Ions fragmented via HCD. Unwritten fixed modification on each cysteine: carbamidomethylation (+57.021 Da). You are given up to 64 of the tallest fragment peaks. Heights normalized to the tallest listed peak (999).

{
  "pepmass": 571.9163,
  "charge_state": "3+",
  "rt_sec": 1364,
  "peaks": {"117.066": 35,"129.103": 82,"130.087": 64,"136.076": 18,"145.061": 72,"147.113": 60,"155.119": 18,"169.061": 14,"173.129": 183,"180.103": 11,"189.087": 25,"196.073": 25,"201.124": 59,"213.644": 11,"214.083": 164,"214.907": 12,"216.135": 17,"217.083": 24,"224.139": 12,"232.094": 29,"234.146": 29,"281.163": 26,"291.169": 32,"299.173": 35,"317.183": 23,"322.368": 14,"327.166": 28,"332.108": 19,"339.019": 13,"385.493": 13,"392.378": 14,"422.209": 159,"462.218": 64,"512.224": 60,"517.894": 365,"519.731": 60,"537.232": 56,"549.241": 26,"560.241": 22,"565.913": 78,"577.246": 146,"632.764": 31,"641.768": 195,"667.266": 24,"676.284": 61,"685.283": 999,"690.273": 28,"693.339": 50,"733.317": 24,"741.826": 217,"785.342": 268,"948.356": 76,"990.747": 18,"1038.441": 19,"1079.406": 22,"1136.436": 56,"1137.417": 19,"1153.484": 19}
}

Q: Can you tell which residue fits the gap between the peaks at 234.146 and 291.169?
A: A gap of 57.023 fits glycine (G), residue mass 57.021.

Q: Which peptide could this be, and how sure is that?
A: GSSLSEDDTERDMGSK [almost certain, 99%]

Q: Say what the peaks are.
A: 117.066: a2; 129.103: y1-H2O; 130.087: y1-NH3; 145.061: b2; 147.113: y1; 173.129: internal SL-CO; 189.087: internal SE-CO; 201.124: internal SL; 214.083: b3-H2O; 216.135: y2-H2O; 217.083: internal SE; 232.094: b3; 234.146: y2; 291.169: y3; 327.166: b4-H2O; 332.108: internal SED; 422.209: y4; 462.218: y8++; 519.731: y9++; 537.232: y5; 565.913: parent-H2O+++; 577.246: y10++; 632.764: y11-H2O++; 641.768: y11++; 676.284: b7; 685.283: y12++; 693.339: y6; 733.317: y13-NH3++; 741.826: y13++; 785.342: y14++; 1153.484: y10

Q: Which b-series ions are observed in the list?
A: b2, b3 and b7.

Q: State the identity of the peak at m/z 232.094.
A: That peak, m/z 232.094, is b3: the first 3 residues (GSS), charge 1+.

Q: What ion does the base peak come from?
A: The annotation at m/z 685.283 is y12++, which stands for the last 12 residues (SEDDTERDMGSK), charge 2+.